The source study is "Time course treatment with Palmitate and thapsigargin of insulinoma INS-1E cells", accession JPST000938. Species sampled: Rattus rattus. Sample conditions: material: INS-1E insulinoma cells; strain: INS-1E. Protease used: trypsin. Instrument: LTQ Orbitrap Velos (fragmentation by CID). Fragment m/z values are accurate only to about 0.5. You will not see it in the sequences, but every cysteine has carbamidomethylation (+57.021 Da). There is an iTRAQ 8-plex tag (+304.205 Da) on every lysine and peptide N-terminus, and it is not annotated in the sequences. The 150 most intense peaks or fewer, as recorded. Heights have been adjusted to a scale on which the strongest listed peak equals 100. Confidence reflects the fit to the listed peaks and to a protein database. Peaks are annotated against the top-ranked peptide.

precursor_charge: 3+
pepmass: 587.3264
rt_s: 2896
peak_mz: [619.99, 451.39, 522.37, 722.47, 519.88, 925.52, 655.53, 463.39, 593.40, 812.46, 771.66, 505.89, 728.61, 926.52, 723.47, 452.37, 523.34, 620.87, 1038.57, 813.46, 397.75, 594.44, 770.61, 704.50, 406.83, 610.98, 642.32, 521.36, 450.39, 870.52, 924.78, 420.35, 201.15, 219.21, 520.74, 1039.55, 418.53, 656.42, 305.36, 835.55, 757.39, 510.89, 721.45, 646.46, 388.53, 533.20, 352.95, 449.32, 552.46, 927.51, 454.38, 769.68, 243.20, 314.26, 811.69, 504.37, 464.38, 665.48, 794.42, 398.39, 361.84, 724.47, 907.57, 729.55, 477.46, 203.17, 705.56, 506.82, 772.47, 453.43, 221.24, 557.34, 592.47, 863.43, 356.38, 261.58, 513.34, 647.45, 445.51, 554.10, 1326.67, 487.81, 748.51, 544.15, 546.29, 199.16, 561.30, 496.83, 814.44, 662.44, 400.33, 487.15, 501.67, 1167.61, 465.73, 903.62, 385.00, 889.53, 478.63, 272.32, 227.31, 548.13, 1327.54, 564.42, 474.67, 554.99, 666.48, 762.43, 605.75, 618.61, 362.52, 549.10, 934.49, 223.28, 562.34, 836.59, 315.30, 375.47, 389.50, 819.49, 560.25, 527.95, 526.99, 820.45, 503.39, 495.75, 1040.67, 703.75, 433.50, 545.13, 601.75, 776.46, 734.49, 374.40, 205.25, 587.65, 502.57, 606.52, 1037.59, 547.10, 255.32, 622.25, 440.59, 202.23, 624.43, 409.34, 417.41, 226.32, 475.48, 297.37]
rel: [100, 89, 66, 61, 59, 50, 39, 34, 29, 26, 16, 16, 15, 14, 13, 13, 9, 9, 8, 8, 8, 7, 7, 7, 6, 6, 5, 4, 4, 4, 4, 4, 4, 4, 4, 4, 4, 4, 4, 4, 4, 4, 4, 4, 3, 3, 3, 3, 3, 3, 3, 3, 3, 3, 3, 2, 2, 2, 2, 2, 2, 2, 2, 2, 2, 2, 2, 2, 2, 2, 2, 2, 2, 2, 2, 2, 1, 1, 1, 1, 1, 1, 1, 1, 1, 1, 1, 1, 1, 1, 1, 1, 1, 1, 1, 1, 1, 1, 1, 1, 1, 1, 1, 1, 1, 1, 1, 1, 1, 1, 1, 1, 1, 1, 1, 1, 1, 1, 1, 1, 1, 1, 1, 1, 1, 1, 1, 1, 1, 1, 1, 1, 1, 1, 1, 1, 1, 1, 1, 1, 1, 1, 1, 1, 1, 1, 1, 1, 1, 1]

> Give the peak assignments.
- y1 +K, 451.39
- y2 +A, 522.37
- y3 +A, 593.40
- y4 +E, 722.47
- y4++, 361.84
- y5 +I, 835.55
- y5++, 418.53
- y9++, 642.32
- b1 +D, 420.35
- b4 +GST, 665.48
- b5 +M[+15.9949], 812.46
- b5++, 406.83
- b6 +L, 925.52
- b6++, 463.39
- b7 +I, 1038.57
- b7++, 519.88
- b9++ +EA, 619.99
- b10++ +A, 655.53
- y2-H2O, 504.37
- y4-H2O, 704.50
- b5-H2O, 794.42
- b5-H2O++, 397.75
- b6-H2O, 907.57
- b6-H2O++, 454.38
- b7-H2O++, 510.89
- b9-H2O++, 610.98
- b10-H2O++, 646.46
- a2, 449.32
- y1 iso1, 452.37
- y2 iso1, 523.34
- y3 iso1, 594.44
- b4 iso1, 666.48
- y4-H2O iso1, 705.56
- y4 iso1, 723.47
- b5 iso1, 813.46
- y5 iso1, 836.59
- b6 iso1, 926.52
- b7 iso1, 1039.55

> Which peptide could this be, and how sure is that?
DGSTM[+15.9949]LIEAAK - 99%

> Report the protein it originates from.
Ankyrin repeat domain-containing protein 17 (Ankrd17, A0A8I6AAR9, Rattus norvegicus), residues 681 to 691 (shared; other genes: 2).

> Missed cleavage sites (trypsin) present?
None.

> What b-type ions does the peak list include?
b1, b4, b5, b6, b7, b9 and b10.

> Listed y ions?
y1, y2, y3, y4, y5 and y9.